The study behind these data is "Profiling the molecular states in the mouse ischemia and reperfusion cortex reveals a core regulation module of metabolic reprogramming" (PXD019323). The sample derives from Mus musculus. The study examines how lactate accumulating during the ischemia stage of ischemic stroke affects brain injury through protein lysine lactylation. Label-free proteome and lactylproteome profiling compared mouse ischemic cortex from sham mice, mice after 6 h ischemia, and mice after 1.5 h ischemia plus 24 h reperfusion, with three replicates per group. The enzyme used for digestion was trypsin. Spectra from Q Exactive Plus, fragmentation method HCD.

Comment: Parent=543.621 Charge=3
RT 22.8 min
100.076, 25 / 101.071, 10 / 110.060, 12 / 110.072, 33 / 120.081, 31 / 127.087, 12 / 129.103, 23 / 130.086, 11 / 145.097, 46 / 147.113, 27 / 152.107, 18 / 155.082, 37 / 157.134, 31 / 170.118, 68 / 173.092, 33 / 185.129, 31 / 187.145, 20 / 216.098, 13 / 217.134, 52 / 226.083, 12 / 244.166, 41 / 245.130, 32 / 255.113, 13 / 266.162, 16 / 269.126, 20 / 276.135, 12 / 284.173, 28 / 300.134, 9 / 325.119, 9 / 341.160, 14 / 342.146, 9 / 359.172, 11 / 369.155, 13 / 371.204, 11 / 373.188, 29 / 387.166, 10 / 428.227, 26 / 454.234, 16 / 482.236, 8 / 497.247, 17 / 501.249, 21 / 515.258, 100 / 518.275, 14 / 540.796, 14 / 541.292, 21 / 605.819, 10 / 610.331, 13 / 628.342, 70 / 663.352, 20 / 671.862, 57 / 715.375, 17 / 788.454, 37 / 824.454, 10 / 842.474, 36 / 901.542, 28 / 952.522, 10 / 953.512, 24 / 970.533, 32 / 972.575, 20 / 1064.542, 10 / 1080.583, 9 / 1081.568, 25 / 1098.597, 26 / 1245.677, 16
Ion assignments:
ion	m/z
y1 +K	147.113
y2 +H	284.173
y3 +S	371.204
y4 +G	428.227
y5 +S	515.258
y6 +L	628.342
y7 +K[hydroxyisobutyryl]	842.474
y8 +Q	970.533
y9 +Q	1098.597
y11++ +PF	671.862
b2 +AT	173.092
y1-H2O	129.103
y1-NH3	130.086
y2-H2O	266.162
y5-H2O	497.247
y6-H2O	610.331
y8-H2O	952.522
y8-NH3	953.512
y9-H2O	1080.583
y9-NH3	1081.568
y9-H2O++	540.796
y9-NH3++	541.292
y11-NH3++	663.352
b2-H2O	155.082
b3-H2O	269.126
a2	145.097
internal TN	216.098
internal PF-CO	217.134
internal PF	245.130
internal FQ	276.135
internal NPF	359.172
internal SGSH	369.155
internal PFQ	373.188
internal PFQQ	501.249
internal PFQQK[hydroxyisobutyryl]	715.375
Q immonium	101.071
H immonium	110.072
F immonium	120.081
Rank 1: ATNPFQQK[hydroxyisobutyryl]LSGSHK, 0.90
Elemental formula: C71H113N21O23
Explained intensity: 67%
Bonds covered: 11 of 13
Protein: Protein tweety homolog 3 (Ttyh3, Q6P5F7)
Residues: 303-316
Species: Mus musculus
Measured neutral mass: 1627.841 Da
Stretches of unproven order: A1-T2, P4-F5